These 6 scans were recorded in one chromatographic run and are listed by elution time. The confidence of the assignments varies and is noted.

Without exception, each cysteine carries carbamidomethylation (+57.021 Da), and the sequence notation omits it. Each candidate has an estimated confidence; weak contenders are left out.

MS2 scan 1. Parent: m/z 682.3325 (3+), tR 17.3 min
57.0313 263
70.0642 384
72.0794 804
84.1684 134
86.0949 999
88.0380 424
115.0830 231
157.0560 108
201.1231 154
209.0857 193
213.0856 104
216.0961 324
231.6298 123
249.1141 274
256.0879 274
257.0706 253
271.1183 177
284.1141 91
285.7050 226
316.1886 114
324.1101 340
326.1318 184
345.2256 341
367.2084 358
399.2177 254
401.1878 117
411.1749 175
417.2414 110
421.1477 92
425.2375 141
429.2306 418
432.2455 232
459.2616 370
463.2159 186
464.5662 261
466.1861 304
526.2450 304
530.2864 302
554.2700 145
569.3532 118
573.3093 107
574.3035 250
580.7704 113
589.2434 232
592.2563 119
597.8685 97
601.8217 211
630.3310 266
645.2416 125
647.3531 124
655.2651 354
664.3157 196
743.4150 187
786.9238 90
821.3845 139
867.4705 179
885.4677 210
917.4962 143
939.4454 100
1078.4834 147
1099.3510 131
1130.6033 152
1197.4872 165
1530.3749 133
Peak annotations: 345.23 is y3, 459.26 is y5, 573.31 is y6, 630.33 is y7, 743.42 is y8, 399.22 is y9-17^2+, 70.06 is P immonium, 72.08 is V immonium, 86.09 is L/I immonium, 88.04 is D immonium
Ranking:
* LEN[+0.9840]VAYQEPDAALGNGGLGR (prob. 55%)
* LENVAYQ[+0.9840]EPDAALGNGGLGR (prob. 25%)
These differ only in where the modification sits.
Observed mass: 2043.976 Da

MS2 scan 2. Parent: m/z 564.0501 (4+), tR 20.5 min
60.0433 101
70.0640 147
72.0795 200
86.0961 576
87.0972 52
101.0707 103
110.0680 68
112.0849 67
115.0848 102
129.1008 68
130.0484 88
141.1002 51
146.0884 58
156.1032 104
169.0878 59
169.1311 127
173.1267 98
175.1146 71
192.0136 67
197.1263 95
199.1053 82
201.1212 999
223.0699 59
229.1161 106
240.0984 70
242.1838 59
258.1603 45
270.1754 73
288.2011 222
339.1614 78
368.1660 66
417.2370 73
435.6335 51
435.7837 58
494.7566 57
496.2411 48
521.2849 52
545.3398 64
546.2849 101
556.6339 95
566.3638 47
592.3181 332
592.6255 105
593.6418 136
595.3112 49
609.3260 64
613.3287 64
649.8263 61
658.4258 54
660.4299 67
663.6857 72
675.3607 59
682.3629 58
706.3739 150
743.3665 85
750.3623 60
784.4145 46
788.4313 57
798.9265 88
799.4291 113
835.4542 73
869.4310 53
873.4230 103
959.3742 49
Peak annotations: 175.11 is y1, 288.20 is y2, 417.24 is y3, 546.28 is y4, 592.32 is y10^2+, 649.83 is y11^2+, 706.37 is y12^2+, 798.93 is y14^2+, 556.63 is y15^3+, 675.36 is y18^3+, 229.12 is b2, 201.12 is a2, 169.13 is int PV-28, 197.13 is int PV, 242.18 is int KL, 270.18 is int VIG, 70.06 is P immonium, 72.08 is V immonium, 86.10 is L/I immonium, 101.07 is Q immonium, 112.08 is R-17 immonium, 87.10 is L/I immonium M+1, 799.43 is y14^2+ M+1
Ranking:
* DLVEQAGKLDPVIGRDEEIR via the M+1 peak (prob. 99%)
Elemental formula: C96H162N28O34; Matched intensity: 58%; Observed mass: 2252.171 Da (M+1 peak)

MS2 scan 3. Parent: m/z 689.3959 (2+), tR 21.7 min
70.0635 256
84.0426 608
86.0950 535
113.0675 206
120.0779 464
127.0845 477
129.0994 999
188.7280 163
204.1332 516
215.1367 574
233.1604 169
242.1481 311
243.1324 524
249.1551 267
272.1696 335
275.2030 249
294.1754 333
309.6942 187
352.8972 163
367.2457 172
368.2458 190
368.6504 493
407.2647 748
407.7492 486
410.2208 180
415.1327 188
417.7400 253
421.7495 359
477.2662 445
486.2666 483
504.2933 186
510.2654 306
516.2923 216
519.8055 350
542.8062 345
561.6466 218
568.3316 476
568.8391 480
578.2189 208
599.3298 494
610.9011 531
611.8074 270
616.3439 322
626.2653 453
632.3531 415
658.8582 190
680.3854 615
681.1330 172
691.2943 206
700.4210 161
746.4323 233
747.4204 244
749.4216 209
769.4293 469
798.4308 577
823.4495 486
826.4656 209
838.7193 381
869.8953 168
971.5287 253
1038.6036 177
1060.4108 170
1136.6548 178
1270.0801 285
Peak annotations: 294.18 is y2, 407.26 is y3, 632.35 is y5, 769.43 is y6, 1038.60 is y8, 519.81 is y8^2+, 568.33 is y9^2+, 243.13 is b2, 746.43 is b6, 971.53 is b8, 486.27 is b8^2+, 542.81 is b9^2+, 616.34 is b10^2+, 129.10 is y1-18, 477.27 is b8-18^2+, 215.14 is a2, 680.39 is p-18^2+, 367.25 is int PLR, 504.29 is int PLRH, 70.06 is P immonium, 84.04 is E-18 immonium, 86.10 is L/I immonium, 120.08 is F immonium, 568.84 is y9^2+ M+1
Ranking:
* ELPLRHPQLFK (prob. 99%)
Elemental formula: C65H104N18O15; Mass error: -11.3 ppm; Matched intensity: 48%; Observed mass: 1376.777 Da

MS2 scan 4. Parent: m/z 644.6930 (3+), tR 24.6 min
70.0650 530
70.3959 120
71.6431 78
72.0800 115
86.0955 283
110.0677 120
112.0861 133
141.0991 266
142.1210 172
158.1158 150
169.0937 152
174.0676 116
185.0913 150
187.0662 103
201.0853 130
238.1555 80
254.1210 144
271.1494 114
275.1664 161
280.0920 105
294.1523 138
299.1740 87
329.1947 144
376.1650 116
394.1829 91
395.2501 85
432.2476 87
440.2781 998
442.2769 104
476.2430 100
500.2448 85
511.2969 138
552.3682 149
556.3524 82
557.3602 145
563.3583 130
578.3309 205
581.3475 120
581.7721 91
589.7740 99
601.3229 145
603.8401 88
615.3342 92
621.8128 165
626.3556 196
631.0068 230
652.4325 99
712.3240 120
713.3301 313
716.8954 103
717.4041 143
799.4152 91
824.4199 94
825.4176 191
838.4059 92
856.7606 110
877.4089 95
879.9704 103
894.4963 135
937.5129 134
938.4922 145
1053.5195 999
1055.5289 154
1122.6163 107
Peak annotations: 329.19 is y3, 440.28 is y8^2+, 716.90 is y13^2+, 500.24 is b5, 712.32 is b7, 825.42 is b8, 938.49 is b9, 1053.52 is b10, 581.35 is y5-17, 70.07 is P immonium, 86.10 is L/I immonium, 112.09 is R-17 immonium, 717.40 is y13^2+ M+1
Ranking:
* GATNRPDIIDPALLRPGR (prob. 80%)
Observed mass: 1931.057 Da

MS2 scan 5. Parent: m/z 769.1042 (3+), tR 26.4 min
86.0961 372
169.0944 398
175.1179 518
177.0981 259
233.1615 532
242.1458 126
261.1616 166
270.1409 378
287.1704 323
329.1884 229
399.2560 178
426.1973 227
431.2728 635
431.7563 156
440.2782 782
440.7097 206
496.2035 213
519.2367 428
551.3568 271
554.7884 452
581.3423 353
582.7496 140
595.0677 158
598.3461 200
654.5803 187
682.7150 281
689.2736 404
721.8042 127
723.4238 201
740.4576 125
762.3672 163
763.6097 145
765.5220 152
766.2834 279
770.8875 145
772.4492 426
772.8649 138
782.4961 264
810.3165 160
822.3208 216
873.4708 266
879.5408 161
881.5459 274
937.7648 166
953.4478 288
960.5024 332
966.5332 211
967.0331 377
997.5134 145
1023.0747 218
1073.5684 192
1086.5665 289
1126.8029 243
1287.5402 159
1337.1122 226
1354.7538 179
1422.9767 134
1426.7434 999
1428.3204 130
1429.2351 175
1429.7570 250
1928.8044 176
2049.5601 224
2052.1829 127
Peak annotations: 175.12 is y1, 329.19 is y3, 782.50 is y7, 879.54 is y8, 440.28 is y8^2+, 966.53 is y18^2+, 1023.07 is y19^2+, 261.16 is b2, 431.27 is b4, 873.47 is b8, 1426.74 is b13, 581.34 is y5-17, 431.76 is y8-17^2+, 233.16 is a2, 242.15 is int IGA, 551.36 is int PALLR, 86.10 is L/I immonium, 967.03 is y18^2+ M+1
Ranking:
* FIIGATNRPDIIDPALLRPGR (prob. 90%)
Elemental formula: C104H173N31O28; Mass error: -6.9 ppm; Matched intensity: 39%; Observed mass: 2304.291 Da

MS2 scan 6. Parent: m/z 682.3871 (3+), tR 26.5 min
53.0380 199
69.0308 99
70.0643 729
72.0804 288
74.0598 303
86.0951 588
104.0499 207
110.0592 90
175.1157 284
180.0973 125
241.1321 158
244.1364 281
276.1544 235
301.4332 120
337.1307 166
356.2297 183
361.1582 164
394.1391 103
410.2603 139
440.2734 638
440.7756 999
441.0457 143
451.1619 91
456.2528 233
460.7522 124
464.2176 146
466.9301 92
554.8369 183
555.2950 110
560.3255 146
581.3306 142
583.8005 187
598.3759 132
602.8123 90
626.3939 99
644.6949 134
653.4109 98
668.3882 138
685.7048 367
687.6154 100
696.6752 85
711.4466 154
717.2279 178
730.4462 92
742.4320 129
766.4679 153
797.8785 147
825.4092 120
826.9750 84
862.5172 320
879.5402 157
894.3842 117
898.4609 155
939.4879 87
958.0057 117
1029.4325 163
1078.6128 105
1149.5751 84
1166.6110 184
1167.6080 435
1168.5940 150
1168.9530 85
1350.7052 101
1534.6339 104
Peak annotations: 175.12 is y1, 598.38 is y5, 711.45 is y6, 356.23 is y6^2+, 879.54 is y8, 440.27 is y8^2+, 668.39 is y12^2+, 644.69 is y18^3+, 825.41 is b8, 1166.61 is b11, 583.80 is b11^2+, 581.33 is y5-17, 862.52 is y8-17, 958.01 is y18-17^2+, 460.75 is b9-18^2+, 1149.58 is b11-17, 70.06 is P immonium, 74.06 is T immonium, 86.10 is L/I immonium
Ranking:
* IGATNRPDIIDPALLRPGR (prob. 85%)
Elemental formula: C89H153N29O26; Mass error: -7.2 ppm; Matched intensity: 38%; Observed mass: 2044.139 Da

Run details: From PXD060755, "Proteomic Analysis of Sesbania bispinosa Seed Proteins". Bottom-up proteomic survey of Sesbania bispinosa seed proteins. Seed protein extract was fractionated by ammonium sulfate precipitation (30%, 60%, 90% saturation), separated by SDS-PAGE, and gel bands were digested and analysed by LC-MS/MS to catalogue the seed proteome. Sample conditions: organism: Sesbania bispinosa; material: seed; extract: Tris-HCl buffer extract, ammonium sulfate precipitated, SDS-PAGE in-gel tryptic digest. The enzyme used for digestion was trypsin. Measurements were performed with 6540 Q-TOF LC/MS as the instrument.